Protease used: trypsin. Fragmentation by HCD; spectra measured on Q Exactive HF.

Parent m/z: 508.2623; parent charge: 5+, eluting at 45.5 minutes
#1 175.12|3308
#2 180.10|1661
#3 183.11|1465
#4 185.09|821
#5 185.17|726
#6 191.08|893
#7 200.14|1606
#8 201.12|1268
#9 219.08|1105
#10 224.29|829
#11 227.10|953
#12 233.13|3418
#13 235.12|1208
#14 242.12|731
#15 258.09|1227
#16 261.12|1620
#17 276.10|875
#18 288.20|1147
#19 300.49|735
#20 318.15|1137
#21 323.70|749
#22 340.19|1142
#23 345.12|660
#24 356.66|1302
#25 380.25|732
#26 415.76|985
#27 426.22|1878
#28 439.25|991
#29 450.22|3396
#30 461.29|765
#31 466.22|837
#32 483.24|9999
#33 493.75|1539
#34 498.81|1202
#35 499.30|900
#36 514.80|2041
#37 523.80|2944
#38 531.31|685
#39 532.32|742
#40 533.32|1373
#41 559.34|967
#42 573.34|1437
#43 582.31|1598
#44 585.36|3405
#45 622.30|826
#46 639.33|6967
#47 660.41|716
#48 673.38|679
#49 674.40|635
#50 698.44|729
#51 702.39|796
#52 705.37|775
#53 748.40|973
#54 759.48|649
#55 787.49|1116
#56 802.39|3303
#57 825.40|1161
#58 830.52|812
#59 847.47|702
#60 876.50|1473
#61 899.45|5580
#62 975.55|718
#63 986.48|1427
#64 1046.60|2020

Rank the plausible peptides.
{"ALKPHLLGSEVMGSMSPYGVGGGHR": 0.99}

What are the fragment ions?
175.12 y1, 426.22 y4, 483.24 y5, 242.12 y5^2, 582.31 y6, 639.33 y7, 802.39 y8, 899.45 y9, 450.22 y9^2, 300.49 y9^3, 986.48 y10, 493.75 y10^2, 660.41 b6, 830.52 b8, 415.76 b8^2, 1046.60 b10, 523.80 b10^2, 573.34 b11^2, 466.22 y5-NH3, 514.80 b10-H2O^2, 185.09 int(SP), 191.08 int(SM-CO), 219.08 int(SM), 233.13 int(PY-CO), 235.12 int(PH), 258.09 int(MGS-H2O), 261.12 int(PY), 276.10 int(MGS), 318.15 int(PYG), 461.29 int(PHLL)

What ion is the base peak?
m/z 483.24 is labelled y5, which refers to the last 5 residues (GGGHR), charge 1+.

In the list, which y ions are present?
y1, y4, y5, y6, y7, y8, y9 and y10.